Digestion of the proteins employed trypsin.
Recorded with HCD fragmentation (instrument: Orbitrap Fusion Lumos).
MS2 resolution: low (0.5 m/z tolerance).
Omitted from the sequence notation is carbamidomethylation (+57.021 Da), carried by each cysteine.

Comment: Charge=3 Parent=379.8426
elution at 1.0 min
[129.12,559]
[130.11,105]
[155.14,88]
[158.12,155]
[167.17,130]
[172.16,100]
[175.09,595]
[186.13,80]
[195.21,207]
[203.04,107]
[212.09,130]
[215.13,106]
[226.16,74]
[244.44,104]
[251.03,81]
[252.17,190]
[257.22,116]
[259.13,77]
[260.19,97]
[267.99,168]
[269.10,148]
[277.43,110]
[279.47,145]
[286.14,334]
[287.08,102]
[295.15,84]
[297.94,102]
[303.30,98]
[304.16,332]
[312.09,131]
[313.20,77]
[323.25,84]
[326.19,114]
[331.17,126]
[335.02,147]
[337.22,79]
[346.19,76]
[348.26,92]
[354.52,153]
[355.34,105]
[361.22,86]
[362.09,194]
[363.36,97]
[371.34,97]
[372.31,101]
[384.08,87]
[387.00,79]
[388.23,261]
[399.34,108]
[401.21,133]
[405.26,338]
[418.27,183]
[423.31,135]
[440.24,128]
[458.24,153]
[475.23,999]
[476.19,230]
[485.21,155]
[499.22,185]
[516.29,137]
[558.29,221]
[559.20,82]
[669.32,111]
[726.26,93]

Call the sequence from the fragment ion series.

In neutral form, the 3+ precursor at m/z 379.8426 has a mass of 1136.506 Da.

y ladder (C-terminus first), start = water + proton (19.018):
y1 175.09: +156.07 = R
y2 304.16: +129.07 = E
y3 418.27: +114.11 = N
y4 475.23: +56.96 = G
From: last y ion; to: whole peptide (MH+); difference: 662.28 = a gap, left open

Reading from the N-terminal end, the b series starts at a proton (1.007):
b2 260.19: +259.18 = possibly C(+57.02) + V, or K/Q + M
b3 331.17: +70.98 = A
b4 388.23: +57.06 = G
b5 516.29: +128.06 = K/Q

b 516.29 plus y 475.23 differs from the neutral mass plus two protons by 147.00 = possibly F, or M(+15.99)

The steps fix <259.18>AG(K/Q)<147.00>GNER, where a mass stands for residues that they leave open.

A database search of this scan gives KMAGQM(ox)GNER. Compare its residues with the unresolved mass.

Gap 259.18 -> KM (259.135)
Gap 147.00 -> M(ox) (147.035)
Calculated mass 1136.507 Da; observed 1136.506 Da.

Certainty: 99%
Fragment assignments:
* 475.23 = y4
* 175.09 = y1
* 286.14 = y2-H2O
* 304.16 = y2
* 388.23 = b4
* 476.19 = y4 13C
* 418.27 = y3
* 158.12 = y1-NH3
* 458.24 = y4-NH3
* 516.29 = b5
* 401.21 = y3-NH3
* 331.17 = b3
* 260.19 = b2
* 259.13 = b5²⁺